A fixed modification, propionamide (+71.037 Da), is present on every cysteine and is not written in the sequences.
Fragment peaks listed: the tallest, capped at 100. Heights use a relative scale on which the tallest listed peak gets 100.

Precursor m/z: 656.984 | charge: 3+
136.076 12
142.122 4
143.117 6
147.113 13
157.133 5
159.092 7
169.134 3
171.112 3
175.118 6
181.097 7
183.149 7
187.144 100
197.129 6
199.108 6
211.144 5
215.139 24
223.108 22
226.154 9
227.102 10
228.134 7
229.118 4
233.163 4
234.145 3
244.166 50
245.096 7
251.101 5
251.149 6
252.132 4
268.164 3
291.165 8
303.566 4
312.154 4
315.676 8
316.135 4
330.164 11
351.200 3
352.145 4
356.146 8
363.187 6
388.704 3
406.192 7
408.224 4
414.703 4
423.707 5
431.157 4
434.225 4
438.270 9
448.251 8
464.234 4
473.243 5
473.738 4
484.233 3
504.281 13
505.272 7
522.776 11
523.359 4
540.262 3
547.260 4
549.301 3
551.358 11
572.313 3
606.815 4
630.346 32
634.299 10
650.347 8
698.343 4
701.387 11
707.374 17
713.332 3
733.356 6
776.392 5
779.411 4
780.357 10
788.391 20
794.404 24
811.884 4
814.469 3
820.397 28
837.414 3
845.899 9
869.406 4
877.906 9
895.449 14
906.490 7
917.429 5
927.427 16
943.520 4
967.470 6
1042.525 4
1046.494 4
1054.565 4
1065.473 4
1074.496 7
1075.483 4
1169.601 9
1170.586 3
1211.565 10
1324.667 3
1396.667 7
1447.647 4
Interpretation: no confident match
Precursor neutral mass: 1967.930 Da

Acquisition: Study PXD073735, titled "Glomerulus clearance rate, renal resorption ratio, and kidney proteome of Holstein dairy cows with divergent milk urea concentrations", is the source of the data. Sample source (organism): Bos taurus. Sample conditions: strain: German Holstein; material: kidney cortex and medulla; medium: total mixed ration, 15% crude protein. Digestion was done with trypsin. Source instrument: Q Exactive HF.